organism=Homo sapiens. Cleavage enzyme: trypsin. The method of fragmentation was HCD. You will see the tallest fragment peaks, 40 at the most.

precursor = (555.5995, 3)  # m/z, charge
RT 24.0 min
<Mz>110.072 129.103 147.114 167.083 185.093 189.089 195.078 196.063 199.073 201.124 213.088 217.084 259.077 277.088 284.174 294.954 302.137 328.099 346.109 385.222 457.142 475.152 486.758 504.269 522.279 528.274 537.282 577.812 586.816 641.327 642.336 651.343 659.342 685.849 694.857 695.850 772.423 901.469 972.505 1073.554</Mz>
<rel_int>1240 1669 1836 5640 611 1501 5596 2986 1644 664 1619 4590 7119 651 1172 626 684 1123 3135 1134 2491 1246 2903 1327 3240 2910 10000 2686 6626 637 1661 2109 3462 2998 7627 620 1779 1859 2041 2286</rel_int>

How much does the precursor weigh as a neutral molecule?
Using (m/z − 1.00728) × 3, the mass is 1663.777 Da.

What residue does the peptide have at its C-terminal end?
That is lysine (K).

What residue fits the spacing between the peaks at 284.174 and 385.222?
The gap comes to 101.048. The residue that fits is threonine (T), residue mass 101.048.

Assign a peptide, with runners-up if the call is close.
EM(ox)SEVTAELHHTHK [0.99]

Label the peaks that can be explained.
110.072,imm(H)
129.103,y1-H2O+
147.114,y1+
189.089,internal SE-CO
199.073,internal SE-H2O
201.124,internal VT
213.088,b2-CH4SO+
217.084,internal SE
259.077,b2-H2O+
277.088,b2+
284.174,y2+
302.137,internal TAE
346.109,b3-H2O+
385.222,y3+
475.152,b4-H2O+
486.758,y8++
504.269,y4-H2O+
522.279,y4+
528.274,y9-H2O++
537.282,y9++
577.812,y10-H2O++
586.816,y10++
641.327,y5-H2O+
642.336,y11-H2O++
651.343,y11++
659.342,y5+
685.849,y12-H2O++
694.857,y12++
772.423,y6+
901.469,y7+
972.505,y8+
1073.554,y9+

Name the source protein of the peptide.
Centrosomal protein of 72 kDa (CEP72, Q9P209), residues 498 to 511.

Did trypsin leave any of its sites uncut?
No missed cleavages.